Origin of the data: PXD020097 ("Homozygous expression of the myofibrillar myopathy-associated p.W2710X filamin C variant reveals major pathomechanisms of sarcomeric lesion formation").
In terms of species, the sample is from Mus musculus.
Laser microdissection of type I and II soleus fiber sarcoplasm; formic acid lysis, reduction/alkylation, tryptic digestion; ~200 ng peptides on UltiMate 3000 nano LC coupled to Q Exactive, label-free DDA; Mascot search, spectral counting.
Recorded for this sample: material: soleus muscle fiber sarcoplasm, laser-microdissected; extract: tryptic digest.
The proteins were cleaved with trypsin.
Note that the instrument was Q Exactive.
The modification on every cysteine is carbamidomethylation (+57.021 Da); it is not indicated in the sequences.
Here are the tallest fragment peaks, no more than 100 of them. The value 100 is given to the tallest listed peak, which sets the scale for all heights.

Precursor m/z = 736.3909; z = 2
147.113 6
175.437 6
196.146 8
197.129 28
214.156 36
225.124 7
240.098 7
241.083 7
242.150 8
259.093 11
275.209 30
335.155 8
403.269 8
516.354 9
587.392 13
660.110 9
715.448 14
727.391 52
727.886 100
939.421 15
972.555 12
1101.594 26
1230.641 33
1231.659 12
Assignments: 727.89 [precursor-NH3²⁺] | 727.39 [precursor-H2O²⁺] | 214.16 [a2] | 1230.64 [y10] | 275.21 [y2] | 1101.59 [y9] | 939.42 [b8-NH3] | 715.45 [y6] | 587.39 [y5] | 972.56 [y8] | 259.09 [internal EE] | 516.35 [y4] | 403.27 [y3] | 242.15 [b2] | 225.12 [b2-NH3] | 241.08 [internal EE-H2O] | 147.11 [y1]
Possible identities:
1. QLEEEQQALQKK	secure, 99%
Modified residues: none; Calculated monoisotopic mass: 1470.7678 Da; Source protein: Tropomyosin beta chain (Tpm2, P58774); Residues: 38-49; Protein's organism: Mus musculus; Order not fixed by the main ion series: Q1-L2, E5-Q6